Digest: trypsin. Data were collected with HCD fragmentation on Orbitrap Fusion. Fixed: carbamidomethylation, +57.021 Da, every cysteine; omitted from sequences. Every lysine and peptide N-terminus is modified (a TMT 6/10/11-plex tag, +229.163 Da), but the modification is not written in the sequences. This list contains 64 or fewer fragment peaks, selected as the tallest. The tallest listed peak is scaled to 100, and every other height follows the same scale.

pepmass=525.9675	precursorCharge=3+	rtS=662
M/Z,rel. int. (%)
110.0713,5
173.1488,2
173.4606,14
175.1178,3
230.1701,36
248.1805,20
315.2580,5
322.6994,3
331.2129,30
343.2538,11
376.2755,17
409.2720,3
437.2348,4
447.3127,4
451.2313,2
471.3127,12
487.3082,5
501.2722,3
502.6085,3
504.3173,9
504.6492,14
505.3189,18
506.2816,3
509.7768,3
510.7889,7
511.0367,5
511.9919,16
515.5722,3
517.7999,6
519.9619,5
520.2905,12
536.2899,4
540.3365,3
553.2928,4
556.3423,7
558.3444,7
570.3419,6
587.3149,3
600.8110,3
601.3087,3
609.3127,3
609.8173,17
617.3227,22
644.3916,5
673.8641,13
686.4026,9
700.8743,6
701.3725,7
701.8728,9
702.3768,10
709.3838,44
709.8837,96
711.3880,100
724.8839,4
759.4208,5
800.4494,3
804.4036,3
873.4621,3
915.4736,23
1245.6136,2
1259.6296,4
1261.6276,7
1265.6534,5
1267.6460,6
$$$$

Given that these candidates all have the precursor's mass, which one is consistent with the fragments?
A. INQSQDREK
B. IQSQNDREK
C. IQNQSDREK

(B)

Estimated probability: 99%
Fragment assignments:
mz,ion
230.1701,intact tag
315.2580,a1+
322.6994,y3-NH3++
331.2129,y3++
343.2538,b1+
376.2755,y1+
437.2348,y5-NH3++
471.3127,b2+
487.3082,y2-H2O+
505.3189,y2+
509.7768,y6++
519.9619,prec-H2O+++
520.2905,prec-NH3+++
536.2899,b7++
540.3365,b3-H2O+
553.2928,y7++
558.3444,b3+
600.8110,b8++
601.3087,b8++ 13C
617.3227,y8++
644.3916,y3-NH3+
686.4026,b4+
759.4208,y4-NH3+
800.4494,b5+
873.4621,y5-NH3+
915.4736,b6+